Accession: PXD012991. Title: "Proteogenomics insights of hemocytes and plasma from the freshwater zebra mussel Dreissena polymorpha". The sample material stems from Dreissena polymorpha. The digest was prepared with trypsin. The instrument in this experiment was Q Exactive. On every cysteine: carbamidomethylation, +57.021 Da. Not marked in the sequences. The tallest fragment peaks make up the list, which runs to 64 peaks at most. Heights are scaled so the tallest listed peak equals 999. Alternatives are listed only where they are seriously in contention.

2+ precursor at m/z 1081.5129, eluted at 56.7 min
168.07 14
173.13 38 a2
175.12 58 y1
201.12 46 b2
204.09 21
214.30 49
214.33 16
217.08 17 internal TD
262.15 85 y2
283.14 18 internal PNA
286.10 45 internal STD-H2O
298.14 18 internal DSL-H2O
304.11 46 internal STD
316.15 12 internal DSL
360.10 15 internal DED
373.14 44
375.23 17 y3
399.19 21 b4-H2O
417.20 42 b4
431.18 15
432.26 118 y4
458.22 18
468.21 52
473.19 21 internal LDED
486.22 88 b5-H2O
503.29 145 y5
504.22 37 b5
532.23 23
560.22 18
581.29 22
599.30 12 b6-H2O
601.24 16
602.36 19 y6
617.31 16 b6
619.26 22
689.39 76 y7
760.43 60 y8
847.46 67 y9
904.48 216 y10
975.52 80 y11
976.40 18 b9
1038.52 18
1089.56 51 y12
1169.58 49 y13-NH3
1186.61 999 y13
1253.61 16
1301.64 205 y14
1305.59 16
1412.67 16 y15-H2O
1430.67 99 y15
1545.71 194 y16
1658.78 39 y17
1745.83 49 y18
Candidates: {"ISTDSLDEDPNAGSASVAGLSR": 0.95}
Modifications: none
Calculated monoisotopic mass: 2161.0135 Da
Precursor error: -1.0 ppm
Explained intensity: 89%
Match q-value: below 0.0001
Precursor neutral mass: 2161.011 Da
Residues the ladder does not order: I1-S2, T3-D4